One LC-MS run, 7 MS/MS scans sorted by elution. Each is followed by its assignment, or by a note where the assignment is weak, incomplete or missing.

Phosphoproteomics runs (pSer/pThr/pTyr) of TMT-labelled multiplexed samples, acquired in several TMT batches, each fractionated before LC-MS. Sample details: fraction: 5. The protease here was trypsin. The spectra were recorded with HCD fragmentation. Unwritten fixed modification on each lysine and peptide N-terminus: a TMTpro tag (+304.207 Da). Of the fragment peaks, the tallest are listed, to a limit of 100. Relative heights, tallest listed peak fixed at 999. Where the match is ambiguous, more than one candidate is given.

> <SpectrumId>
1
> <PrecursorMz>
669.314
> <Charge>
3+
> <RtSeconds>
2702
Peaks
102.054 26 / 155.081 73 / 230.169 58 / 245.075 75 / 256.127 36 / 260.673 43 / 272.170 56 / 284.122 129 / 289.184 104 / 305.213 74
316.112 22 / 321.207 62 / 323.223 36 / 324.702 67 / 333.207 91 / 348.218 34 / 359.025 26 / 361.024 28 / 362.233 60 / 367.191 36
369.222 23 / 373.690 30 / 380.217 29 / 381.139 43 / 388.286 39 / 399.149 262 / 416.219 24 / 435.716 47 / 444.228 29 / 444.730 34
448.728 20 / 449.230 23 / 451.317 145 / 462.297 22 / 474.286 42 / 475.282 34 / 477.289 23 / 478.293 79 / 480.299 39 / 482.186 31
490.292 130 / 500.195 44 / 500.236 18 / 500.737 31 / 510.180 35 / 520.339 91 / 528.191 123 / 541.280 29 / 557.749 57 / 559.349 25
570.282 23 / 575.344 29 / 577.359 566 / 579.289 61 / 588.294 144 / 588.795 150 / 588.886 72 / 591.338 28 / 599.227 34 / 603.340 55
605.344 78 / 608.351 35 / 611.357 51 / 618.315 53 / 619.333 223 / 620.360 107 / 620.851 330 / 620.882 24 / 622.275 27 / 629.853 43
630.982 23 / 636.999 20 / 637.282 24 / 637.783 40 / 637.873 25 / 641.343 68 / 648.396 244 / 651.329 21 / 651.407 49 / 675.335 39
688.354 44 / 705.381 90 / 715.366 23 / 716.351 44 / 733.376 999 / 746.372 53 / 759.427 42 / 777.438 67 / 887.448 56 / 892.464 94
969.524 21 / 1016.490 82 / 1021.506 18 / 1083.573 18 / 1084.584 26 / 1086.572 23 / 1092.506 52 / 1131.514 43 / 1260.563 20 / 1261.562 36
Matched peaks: b4 at 733.38; y3-H3PO4 at 577.36; int. PGED at 399.15; y4-H3PO4 at 648.40; b3 at 619.33; y9-H3PO4++ iso1 at 588.80; y1 at 451.32; y9-H3PO4++ at 588.29; b2 at 490.29; int. PGE at 284.12; int. PGEDE at 528.19; y3-H3PO4++ at 289.18; y6-H3PO4 at 892.46; y2-H3PO4 at 520.34; a4 at 705.38; b7 at 1016.49; int. ED at 245.08; whole tag at 305.21; int. PG at 155.08; y5-H3PO4 at 777.44; y4-H3PO4++ at 324.70; b1 at 362.23; b6 at 887.45; y2 at 618.32; y4 at 746.37; b4-NH3 at 716.35; y2-H3PO4++ at 260.67; b8 at 1131.51; y3 at 675.34; int. PGEDEA at 599.23; y4++ at 373.69; a3 at 591.34; Imm-E at 102.05; y9++ at 637.28; b4-H2O at 715.37; int. DEA at 316.11; a2 at 462.30; b9 at 1260.56; y7-H3PO4 at 1021.51
Suggested sequence: GQENPGEDEAGS(ph)K
Estimated probability: 99%
Competing matches: none close
Theoretical neutral mass: 2004.9287 Da

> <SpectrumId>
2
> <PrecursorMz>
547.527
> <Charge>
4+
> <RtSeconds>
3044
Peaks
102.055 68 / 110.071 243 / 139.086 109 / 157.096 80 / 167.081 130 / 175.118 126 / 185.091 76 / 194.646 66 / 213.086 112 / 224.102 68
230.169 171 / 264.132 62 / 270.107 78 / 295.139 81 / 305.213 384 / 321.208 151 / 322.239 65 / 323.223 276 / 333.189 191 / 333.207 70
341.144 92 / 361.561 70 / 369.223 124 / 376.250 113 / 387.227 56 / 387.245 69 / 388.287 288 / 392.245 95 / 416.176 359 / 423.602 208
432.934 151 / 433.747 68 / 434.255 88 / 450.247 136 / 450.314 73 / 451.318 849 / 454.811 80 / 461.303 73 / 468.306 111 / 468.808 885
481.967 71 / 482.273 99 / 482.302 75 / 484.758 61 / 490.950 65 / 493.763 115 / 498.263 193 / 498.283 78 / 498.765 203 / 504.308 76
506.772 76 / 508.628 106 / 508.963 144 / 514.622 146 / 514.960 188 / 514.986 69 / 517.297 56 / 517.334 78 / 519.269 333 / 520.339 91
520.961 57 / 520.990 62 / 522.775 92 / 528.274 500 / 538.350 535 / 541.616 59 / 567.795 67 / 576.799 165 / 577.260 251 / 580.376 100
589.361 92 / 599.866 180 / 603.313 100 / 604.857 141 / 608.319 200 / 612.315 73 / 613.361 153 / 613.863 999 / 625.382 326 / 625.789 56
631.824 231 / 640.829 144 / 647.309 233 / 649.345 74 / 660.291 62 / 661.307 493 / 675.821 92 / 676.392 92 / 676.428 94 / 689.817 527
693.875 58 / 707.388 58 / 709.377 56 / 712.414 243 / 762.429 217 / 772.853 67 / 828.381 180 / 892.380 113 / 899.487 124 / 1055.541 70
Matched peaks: y1 at 451.32; y2 at 538.35; b11++ at 689.82; b8-H3PO4++ at 528.27; b10++ at 661.31; whole tag at 305.21; y3 at 625.38; b8++ at 577.26; Imm-H at 110.07; y4 at 712.41; b5 at 762.43; b9-H3PO4++ at 576.80; b11-H3PO4++ at 640.83; b6++ at 450.25; b6 at 899.49; b7++ at 493.76; b1 at 376.25; y2-H2O at 520.34; b4 at 649.35; b10-H3PO4++ at 612.32; b8-H3PO4 at 1055.54; Imm-E at 102.06; y6++ at 433.75; b13-H2O++ at 772.85; b7-H2O++ at 484.76; b9++ at 625.79
Suggested sequence: AEGSLHSS(ph)PAGPSSSK
Estimated probability: 75%
Competing matches: AEGSLHS(ph)SPAGPSSSK (prob. 20%)
The peaks do not settle the modification site.

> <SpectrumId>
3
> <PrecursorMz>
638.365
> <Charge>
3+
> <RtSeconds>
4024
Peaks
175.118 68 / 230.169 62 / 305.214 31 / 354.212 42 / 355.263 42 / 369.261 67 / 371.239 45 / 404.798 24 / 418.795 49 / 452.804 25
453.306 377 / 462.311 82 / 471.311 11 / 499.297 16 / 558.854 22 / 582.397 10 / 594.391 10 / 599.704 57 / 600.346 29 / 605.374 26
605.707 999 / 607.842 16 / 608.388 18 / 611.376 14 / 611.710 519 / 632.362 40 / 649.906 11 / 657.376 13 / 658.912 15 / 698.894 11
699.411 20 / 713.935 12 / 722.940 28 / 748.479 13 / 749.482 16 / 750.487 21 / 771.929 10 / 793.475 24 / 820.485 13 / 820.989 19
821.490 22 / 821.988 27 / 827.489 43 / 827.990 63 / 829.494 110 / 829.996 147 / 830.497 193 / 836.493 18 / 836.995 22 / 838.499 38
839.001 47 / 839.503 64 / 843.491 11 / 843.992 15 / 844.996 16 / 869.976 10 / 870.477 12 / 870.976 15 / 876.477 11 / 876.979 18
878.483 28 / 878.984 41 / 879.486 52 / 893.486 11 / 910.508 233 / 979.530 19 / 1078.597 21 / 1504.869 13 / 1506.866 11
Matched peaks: precursor-H3PO4+++ at 605.71; b3-H3PO4++ at 453.31; y8 at 910.51; y1 at 175.12; b1++ at 369.26; b2++ at 418.80; y3 at 371.24; y3-NH3 at 354.21; precursor-H2O+++ at 632.36; whole tag at 305.21; y5 at 600.35; b8-H3PO4++ at 722.94; b5-H3PO4++ at 558.85; y10-H3PO4 at 1078.60; y6 at 699.41; y9-H3PO4 at 979.53; b6-H3PO4++ at 608.39; y4 at 499.30; b5++ at 607.84; b7-H3PO4++ at 658.91; b6++ at 657.38; b7-H2O++ at 698.89; y8-NH3 at 893.49; b8++ at 771.93
Suggested sequence: KVS(ph)PNVTQPVR
Estimated probability: 99%
Competing matches: none close
Theoretical neutral mass: 1912.0792 Da

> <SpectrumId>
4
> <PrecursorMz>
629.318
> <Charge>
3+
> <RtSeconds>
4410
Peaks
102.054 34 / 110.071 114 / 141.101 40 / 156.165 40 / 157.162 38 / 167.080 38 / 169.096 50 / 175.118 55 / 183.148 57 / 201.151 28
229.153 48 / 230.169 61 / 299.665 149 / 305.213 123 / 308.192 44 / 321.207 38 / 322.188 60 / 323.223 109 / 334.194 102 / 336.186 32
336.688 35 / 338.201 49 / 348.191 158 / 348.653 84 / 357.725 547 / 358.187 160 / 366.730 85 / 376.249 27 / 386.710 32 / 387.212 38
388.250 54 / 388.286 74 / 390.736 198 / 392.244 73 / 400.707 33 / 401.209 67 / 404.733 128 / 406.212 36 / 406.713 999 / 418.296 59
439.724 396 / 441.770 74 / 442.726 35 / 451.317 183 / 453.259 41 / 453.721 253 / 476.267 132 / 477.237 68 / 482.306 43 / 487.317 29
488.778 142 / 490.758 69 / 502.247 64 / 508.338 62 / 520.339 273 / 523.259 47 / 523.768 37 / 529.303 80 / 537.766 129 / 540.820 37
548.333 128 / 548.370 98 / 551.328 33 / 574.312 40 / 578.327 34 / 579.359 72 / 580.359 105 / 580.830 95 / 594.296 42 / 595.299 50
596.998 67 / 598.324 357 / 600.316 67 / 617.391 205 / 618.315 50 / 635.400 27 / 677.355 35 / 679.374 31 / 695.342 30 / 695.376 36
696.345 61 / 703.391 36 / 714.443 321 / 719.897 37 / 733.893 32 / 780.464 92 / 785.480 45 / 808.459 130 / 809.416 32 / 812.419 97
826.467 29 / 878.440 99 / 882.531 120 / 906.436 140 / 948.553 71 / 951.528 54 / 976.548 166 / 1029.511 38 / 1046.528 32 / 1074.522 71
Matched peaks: y4++ at 406.71; y4-H3PO4++ at 357.73; b3-H3PO4 at 598.32; y4-H3PO4 at 714.44; y2-H3PO4 at 520.34; b5++ at 453.72; y3-H3PO4 at 617.39; y1 at 451.32; b7-H3PO4 at 976.55; y3++ at 358.19; b4-H3PO4++ at 348.19; b3-H3PO4++ at 299.67; b7-H3PO4++ at 488.78; b5 at 906.44; b5-H3PO4 at 808.46; b7++ at 537.77; b5-H3PO4++ at 404.73; whole tag at 305.21; y6-H3PO4 at 882.53; Imm-H at 110.07; a5 at 878.44; y4 at 812.42; b3++ at 348.65; b2 at 529.30; y6-H3PO4++ at 441.77; b1 at 392.24; b7 at 1074.52; y6++ at 490.76; b6++ at 502.25; y2 at 618.32; int. PA at 169.10; y5-H3PO4 at 785.48; b6-H3PO4++ at 453.26; int. PA-CO at 141.10; b4-H3PO4 at 695.38; a7 at 1046.53
Suggested sequence: SHS(ph)PLPAPPS(ph)K
Estimated probability: 99%
Competing matches: none close
Theoretical neutral mass: 1884.9397 Da

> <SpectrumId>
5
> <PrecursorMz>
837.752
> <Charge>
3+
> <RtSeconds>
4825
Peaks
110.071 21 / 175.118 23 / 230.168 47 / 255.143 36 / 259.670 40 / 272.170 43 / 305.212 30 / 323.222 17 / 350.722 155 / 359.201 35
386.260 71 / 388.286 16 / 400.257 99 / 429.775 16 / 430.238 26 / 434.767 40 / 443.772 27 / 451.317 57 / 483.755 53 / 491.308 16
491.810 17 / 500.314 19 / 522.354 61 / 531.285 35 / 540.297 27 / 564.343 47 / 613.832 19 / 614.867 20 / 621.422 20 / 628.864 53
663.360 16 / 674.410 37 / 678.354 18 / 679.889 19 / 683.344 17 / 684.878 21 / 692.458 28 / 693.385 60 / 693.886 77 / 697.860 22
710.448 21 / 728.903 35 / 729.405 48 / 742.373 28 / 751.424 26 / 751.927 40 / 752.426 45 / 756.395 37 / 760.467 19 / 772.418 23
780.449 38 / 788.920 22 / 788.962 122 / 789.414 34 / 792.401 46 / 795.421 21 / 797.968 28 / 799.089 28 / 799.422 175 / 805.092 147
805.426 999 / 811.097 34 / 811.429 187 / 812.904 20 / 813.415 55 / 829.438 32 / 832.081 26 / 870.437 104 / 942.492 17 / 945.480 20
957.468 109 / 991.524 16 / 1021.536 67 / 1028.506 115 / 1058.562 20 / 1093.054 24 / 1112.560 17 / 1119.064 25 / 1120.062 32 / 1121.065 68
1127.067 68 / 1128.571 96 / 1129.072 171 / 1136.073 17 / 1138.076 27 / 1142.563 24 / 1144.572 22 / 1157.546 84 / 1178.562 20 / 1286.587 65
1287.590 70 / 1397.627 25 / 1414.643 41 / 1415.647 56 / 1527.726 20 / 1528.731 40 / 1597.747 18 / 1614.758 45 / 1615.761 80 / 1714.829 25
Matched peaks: b4-H3PO4++ at 350.72; precursor-H3PO4+++ at 805.09; y11 at 1028.51; y10 at 957.47; y9 at 870.44; b5-H3PO4++ at 400.26; y12 at 1157.55; y16 iso1 at 1615.76; b10-H3PO4++ iso1 at 693.89; y13 iso1 at 1287.59; y13 at 1286.59; b10-H3PO4++ at 693.39; y14 iso1 at 1415.65; y8 at 813.42; b6-H2O++ at 483.76; b9-H3PO4++ at 628.86; b11-H3PO4++ iso1 at 729.41; b8-H3PO4++ at 564.34; y16 at 1614.76; y2 at 272.17; y14 at 1414.64; b2++ at 259.67; y7 at 756.40; y2-NH3 at 255.14; y3 at 359.20; b11-H3PO4++ at 728.90; y5 at 531.29; b14-H3PO4++ at 829.44; whole tag at 305.21; b10++ at 742.37; b7-H2O++ at 540.30; b6-H3PO4++ at 443.77; precursor-NH3+++ at 832.08; y4 at 430.24; y14-NH3 at 1397.63; y1 at 175.12; b12-H3PO4++ at 772.42; y15 at 1527.73; b7-H3PO4++ at 500.31; y16-NH3 at 1597.75
Suggested sequence: GRIS(ph)VSLQEEASGGPQTASPR
Estimated probability: 98%
Competing matches: none close
Theoretical neutral mass: 2510.2451 Da

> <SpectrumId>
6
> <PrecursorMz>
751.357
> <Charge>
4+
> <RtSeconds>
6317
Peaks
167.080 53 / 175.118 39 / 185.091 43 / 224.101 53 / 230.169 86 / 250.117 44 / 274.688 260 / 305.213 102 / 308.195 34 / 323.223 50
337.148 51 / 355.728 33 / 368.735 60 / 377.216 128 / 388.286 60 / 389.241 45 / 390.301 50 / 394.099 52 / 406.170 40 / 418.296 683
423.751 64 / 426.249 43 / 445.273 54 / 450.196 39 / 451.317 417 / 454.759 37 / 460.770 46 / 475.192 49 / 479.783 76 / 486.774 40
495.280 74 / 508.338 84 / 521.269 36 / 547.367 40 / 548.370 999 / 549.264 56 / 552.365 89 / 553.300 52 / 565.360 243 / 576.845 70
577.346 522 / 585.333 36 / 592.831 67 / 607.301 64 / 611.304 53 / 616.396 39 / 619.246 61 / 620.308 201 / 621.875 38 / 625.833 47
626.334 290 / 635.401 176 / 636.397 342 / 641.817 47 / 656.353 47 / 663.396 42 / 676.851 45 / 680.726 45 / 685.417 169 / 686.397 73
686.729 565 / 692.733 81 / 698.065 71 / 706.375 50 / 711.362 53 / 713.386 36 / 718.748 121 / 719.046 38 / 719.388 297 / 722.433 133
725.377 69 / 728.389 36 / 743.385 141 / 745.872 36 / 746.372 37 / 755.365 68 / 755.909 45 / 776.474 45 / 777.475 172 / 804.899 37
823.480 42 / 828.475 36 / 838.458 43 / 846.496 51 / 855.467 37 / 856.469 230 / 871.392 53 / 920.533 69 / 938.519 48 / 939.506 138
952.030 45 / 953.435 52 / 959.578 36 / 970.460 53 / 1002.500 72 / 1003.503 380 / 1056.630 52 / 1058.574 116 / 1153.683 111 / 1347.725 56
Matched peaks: y2 at 548.37; b1 at 418.30; y1 at 451.32; y2++ at 274.69; y3 at 635.40; b4-H3PO4 at 685.42; y4 at 722.43; whole tag at 305.21; y7-H3PO4++ at 495.28; y6 at 920.53; a1 at 390.30; y6++ at 460.77; y5 at 823.48; b3 at 616.40
Suggested sequence: LPTS(ph)PSGSEDLSSVSSS(ph)PTSSPK
Estimated probability: 25%
Competing matches: LPTS(ph)PS(ph)GSEDLSSVSSSPTSSPK (prob. 10%); LPTS(ph)PSGS(ph)EDLSSVSSSPTSSPK (prob. 10%); LPTSPS(ph)GSEDLSSVSSS(ph)PTSSPK (prob. 10%)
The peaks do not settle the modification site.

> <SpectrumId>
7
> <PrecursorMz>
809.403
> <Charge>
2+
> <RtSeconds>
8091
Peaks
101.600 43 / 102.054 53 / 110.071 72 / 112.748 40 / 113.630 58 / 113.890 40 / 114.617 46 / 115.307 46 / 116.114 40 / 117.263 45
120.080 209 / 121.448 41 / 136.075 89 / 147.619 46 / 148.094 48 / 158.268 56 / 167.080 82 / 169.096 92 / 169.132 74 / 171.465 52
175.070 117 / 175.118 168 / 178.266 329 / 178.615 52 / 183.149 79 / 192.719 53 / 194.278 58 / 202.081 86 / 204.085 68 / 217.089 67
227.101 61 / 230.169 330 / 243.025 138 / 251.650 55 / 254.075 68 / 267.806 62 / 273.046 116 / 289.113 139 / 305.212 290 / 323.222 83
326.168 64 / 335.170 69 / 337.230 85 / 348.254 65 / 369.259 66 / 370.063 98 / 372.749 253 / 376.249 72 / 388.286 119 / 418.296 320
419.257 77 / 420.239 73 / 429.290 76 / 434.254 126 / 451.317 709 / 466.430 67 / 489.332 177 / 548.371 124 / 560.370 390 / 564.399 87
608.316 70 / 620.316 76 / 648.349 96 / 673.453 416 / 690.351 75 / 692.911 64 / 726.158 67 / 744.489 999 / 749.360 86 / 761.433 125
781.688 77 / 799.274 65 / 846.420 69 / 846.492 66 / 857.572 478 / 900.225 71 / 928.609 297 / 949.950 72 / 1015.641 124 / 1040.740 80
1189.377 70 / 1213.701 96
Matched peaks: b5 at 744.49; b6 at 857.57; b4 at 673.45; b3 at 560.37; b1 at 418.30; b7 at 928.61; whole tag at 305.21; b2 at 489.33; y3-H3PO4 at 289.11; b8 at 1015.64; y2-H3PO4 at 175.07; y2 at 273.05; y3-NH3 at 370.06; b10-H2O at 1213.70; Imm-E at 102.05
Suggested sequence: LAALALASSENSS(ph)
Estimated probability: 70%
Competing matches: LAALALASSENS(ph)S (prob. 25%)
The peaks do not settle the modification site.